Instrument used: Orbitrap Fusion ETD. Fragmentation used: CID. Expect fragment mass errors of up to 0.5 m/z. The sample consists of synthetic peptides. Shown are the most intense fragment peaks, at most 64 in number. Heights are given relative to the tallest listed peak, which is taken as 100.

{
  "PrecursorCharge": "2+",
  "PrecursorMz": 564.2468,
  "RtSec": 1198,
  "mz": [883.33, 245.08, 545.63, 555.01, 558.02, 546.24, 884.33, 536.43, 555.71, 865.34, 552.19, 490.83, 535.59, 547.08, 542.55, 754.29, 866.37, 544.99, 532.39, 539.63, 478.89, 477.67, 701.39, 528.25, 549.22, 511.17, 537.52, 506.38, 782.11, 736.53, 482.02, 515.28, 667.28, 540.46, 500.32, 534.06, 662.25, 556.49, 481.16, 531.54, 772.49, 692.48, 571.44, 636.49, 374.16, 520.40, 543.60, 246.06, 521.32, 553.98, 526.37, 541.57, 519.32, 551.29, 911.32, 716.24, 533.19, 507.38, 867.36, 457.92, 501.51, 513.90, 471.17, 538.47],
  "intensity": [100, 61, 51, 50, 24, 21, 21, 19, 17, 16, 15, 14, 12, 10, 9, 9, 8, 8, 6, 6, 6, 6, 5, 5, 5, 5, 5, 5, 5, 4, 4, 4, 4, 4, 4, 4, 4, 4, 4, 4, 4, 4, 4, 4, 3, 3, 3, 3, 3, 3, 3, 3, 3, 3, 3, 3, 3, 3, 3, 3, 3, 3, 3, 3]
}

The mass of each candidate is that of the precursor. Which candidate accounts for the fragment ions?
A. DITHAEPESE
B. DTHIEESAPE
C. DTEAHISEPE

Chosen: C (DTEAHISEPE).

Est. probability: 99%
Interpreted peaks: 245.08 (y2), 374.16 (y3), 490.83 (b9(2+)), 555.01 (parent-18(2+)), 667.28 (b6), 754.29 (b7), 865.34 (b8-18), 866.37 (b8-18+i), 883.33 (b8), 884.33 (b8+i), 911.32 (y8)